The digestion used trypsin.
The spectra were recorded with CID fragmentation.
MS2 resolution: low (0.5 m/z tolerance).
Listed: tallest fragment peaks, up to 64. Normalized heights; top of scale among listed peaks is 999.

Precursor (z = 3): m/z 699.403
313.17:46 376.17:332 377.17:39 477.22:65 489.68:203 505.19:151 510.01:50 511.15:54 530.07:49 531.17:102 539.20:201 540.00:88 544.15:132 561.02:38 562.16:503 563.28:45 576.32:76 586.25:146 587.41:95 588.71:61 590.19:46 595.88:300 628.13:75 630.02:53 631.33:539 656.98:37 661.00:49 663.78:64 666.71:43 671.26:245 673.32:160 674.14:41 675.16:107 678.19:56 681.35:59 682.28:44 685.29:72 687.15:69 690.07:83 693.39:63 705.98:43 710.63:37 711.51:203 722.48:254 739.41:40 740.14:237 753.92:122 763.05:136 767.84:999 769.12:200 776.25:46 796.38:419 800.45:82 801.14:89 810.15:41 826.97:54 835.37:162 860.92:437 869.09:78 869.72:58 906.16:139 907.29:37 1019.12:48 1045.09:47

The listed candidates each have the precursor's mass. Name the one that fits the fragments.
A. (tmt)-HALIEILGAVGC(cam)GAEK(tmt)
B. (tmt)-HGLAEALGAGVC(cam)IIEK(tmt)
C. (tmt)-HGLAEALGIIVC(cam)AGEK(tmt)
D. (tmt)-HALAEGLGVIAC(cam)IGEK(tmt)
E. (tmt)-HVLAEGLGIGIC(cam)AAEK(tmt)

It is D, (tmt)-HALAEGLGVIAC(cam)IGEK(tmt). Ion matches (b and y): 10 for A, 7 for B, 8 for C, 18 for D and 8 for E.

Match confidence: 0.99
Peak annotations: 376.17 (y1); 377.17 (y1 isotope); 489.68 (b8++); 505.19 (y2); 539.20 (b9++); 544.15 (y3-H2O); 562.16 (y3); 563.28 (y3 isotope); 595.88 (b10++); 631.33 (b11++); 673.32 (y11++); 675.16 (y4); 711.51 (b12++); 767.84 (b13++); 796.38 (b14++); 835.37 (y5); 860.92 (b15++)